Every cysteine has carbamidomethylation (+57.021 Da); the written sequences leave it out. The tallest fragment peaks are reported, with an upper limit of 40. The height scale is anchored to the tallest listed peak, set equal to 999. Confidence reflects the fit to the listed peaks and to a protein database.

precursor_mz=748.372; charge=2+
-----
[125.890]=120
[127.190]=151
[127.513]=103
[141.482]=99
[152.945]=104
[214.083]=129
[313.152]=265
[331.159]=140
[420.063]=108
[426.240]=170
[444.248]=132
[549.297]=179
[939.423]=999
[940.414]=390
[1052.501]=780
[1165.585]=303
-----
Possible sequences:
1. GSSVIIGW(+31.99)DVSSTR: 40%
2. something else: 60%
Marked peaks:
549.297  y5
939.423  y8 +GW(+31.99)D
1052.501  y9 +I
1165.585  y10 +I
331.159  b4
444.248  b5 +I
214.083  b3-H2O
313.152  b4-H2O
426.240  b5-H2O

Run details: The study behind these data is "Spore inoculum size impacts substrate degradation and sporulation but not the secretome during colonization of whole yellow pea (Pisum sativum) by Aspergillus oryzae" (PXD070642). The study covers Lathyrus oleraceus and Aspergillus oryzae RIB40. The sample: material: aqueous extract of colonized pea; time: 7 days; medium: whole yellow pea (solid-state fermentation). Peptides were produced with trypsin as the protease. The instrument used was Orbitrap Exploris 480.